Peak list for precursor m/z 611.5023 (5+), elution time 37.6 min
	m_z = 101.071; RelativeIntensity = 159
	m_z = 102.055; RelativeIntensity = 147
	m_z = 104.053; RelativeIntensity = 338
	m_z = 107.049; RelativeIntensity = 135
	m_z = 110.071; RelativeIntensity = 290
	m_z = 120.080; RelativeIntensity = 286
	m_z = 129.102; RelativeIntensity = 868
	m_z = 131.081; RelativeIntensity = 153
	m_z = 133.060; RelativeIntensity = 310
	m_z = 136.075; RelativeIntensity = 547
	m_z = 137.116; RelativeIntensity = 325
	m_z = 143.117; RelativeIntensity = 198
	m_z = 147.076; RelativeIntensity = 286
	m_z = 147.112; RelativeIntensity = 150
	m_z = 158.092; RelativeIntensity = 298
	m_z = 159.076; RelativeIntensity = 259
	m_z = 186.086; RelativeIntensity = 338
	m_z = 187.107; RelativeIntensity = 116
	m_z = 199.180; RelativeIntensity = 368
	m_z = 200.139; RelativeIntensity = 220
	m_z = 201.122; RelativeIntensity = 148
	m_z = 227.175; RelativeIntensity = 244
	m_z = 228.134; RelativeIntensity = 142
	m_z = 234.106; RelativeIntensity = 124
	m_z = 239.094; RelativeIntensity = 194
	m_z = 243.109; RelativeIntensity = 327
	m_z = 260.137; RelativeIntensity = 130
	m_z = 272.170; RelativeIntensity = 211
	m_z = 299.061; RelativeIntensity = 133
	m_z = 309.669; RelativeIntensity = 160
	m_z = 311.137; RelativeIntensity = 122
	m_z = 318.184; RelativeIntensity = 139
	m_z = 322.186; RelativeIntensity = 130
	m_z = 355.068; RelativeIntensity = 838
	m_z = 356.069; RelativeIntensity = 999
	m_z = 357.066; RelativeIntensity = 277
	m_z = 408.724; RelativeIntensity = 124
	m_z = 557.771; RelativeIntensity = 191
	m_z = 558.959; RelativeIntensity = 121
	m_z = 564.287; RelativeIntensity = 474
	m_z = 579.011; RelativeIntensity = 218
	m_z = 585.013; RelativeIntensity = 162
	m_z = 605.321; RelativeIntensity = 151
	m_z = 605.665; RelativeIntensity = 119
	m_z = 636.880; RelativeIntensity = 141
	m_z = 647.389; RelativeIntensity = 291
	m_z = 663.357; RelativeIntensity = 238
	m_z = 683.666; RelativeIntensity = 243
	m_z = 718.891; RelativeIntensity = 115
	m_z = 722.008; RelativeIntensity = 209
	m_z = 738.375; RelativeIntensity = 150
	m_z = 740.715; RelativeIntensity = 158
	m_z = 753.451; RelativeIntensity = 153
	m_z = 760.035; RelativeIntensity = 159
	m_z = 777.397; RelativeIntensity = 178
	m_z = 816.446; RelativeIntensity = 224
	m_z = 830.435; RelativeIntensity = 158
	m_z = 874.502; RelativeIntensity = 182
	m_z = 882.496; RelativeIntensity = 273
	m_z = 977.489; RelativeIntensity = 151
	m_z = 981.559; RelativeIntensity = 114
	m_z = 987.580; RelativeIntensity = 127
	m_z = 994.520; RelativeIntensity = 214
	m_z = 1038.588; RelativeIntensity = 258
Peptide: LAHGGQVNLDMEDHRDEDFVKPKGAFK
Assignment confidence: 0.90
PTMs: none | Molecular formula: C133H205N39O42S | Calculated monoisotopic mass: 3052.4825 Da | Error: -2.4 ppm | Intensity explained: 26% | Backbone bonds with an ion: 8 of 26
Labelled peaks:
- immonium Q, 101.071
- immonium E, 102.055
- immonium M, 104.053
- immonium H, 110.071
- immonium F, 120.080
- y1-18, 129.102
- y1, 147.112
- b3, 322.186
- b6, 564.287
- y6, 647.389
- b7, 663.357
- y17^3, 683.666
- y18^3, 722.008
- b8, 777.397

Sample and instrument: organism=Homo sapiens. Recorded for this sample: material: cell lysate; method: SILAC, Q Exactive; silac pair: MCF-10A vs MCF-7. The digesting enzyme was trypsin. Peptides were fragmented with HCD.